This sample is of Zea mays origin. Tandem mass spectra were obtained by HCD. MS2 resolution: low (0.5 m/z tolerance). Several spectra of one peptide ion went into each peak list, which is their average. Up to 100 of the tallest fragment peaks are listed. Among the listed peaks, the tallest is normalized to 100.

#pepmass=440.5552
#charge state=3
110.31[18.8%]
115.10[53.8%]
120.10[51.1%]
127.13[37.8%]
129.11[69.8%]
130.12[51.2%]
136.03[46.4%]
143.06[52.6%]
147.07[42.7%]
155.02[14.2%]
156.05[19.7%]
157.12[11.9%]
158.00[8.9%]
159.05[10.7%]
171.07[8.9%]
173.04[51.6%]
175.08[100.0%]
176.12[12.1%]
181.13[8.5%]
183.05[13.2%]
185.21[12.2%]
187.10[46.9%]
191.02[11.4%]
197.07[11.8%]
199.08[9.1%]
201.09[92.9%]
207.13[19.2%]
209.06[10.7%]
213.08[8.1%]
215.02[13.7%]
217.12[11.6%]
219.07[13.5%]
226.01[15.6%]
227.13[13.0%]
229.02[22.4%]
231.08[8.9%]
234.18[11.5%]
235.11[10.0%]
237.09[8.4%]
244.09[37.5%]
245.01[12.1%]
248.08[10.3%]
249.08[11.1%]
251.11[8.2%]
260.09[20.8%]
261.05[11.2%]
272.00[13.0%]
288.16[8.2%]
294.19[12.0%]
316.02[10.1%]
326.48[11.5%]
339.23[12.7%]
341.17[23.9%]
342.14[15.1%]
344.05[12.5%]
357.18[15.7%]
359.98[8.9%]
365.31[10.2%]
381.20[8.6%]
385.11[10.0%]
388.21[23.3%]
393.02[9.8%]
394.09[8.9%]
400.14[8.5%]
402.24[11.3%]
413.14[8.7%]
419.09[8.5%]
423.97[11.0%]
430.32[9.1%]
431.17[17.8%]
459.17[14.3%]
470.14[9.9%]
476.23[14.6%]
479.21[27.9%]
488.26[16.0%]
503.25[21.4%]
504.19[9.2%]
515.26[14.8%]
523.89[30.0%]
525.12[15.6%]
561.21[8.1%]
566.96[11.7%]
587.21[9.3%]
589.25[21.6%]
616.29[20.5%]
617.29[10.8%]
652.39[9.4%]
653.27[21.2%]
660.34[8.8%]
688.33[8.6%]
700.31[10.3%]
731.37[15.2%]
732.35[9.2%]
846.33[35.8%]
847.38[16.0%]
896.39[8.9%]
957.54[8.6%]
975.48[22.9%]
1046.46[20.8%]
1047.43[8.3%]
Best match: AAMAEDDLDKIK (0.99)
Formula: C55H94N14O21S | Intensity explained: 31% | Cleavages seen: 10 of 11
Peak assignments:
115.10 → a2
129.11 → y1-H2O
143.06 → b2
147.07 → y1
173.04 → b4^2
260.09 → y2
388.21 → y3
488.26 → y8^2
503.25 → y4
504.19 → y4 iso1
523.89 → y9^2
587.21 → b11^2
589.25 → b6 or y10^2
616.29 → y5
617.29 → y5 iso1
731.37 → y6
732.35 → y6 iso1
846.33 → y7
847.38 → y7 iso1
975.48 → y8
1046.46 → y9
1047.43 → y9 iso1